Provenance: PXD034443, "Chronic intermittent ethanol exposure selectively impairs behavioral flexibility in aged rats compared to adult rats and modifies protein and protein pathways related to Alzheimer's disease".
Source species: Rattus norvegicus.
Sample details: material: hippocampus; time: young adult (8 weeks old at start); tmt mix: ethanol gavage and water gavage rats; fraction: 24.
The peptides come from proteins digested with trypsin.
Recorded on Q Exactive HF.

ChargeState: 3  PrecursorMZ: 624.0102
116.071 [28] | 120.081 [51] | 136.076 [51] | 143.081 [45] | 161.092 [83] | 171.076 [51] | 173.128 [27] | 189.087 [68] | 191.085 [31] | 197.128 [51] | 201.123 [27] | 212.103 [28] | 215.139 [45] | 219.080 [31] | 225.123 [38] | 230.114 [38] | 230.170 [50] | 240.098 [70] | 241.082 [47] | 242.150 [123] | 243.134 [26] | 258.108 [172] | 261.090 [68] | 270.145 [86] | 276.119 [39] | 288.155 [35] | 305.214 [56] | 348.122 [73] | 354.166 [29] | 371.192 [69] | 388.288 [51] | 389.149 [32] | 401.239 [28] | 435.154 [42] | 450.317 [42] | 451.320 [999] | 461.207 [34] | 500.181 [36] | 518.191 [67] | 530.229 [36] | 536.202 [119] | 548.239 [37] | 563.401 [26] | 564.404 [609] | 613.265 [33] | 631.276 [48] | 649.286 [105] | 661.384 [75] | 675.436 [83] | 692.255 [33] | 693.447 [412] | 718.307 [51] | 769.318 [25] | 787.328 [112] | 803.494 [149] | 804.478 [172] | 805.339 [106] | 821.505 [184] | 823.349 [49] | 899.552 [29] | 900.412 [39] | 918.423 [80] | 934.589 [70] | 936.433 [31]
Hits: {"TSSMEISSILQELK(+304.21)": 0.99}
Molecular formula: C74[13C]7H141N17[15N]2O28S
Precursor error: -0.1 ppm
Matched intensity: 81%
Bond coverage: 10 of 13
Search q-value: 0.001
Organism: Rattus norvegicus
Order not fixed by the main ion series: T1-S2, M4-E5
Peak annotations: [(451.32, "y1"), (564.40, "y2"), (693.45, "y3"), (821.51, "y4"), (804.48, "y4-NH3"), (258.11, "b3-H2O"), (803.49, "y4-H2O"), (242.15, "internal LQ"), (536.20, "b5"), (805.34, "b8-H2O"), (649.29, "b6"), (270.15, "internal ISS-H2O"), (161.09, "a2"), (675.44, "y3-H2O"), (918.42, "b9-H2O"), (348.12, "internal SME"), (934.59, "y5"), (371.19, "internal LQE"), (261.09, "internal ME"), (189.09, "b2"), (518.19, "b5-H2O"), (305.21, "tag ion"), (718.31, "b7-H2O"), (171.08, "b2-H2O"), (823.35, "b8"), (631.28, "b6-H2O"), (215.14, "internal EI-CO"), (435.15, "internal SSME"), (276.12, "b3"), (225.12, "internal EI-H2O"), (288.16, "internal ISS"), (461.21, "internal SMEI"), (389.15, "b4-H2O"), (219.08, "internal SM"), (191.09, "internal SM-CO"), (936.43, "b9"), (401.24, "internal ISSI"), (201.12, "internal IS"), (173.13, "internal IS-CO"), (243.13, "internal EI")]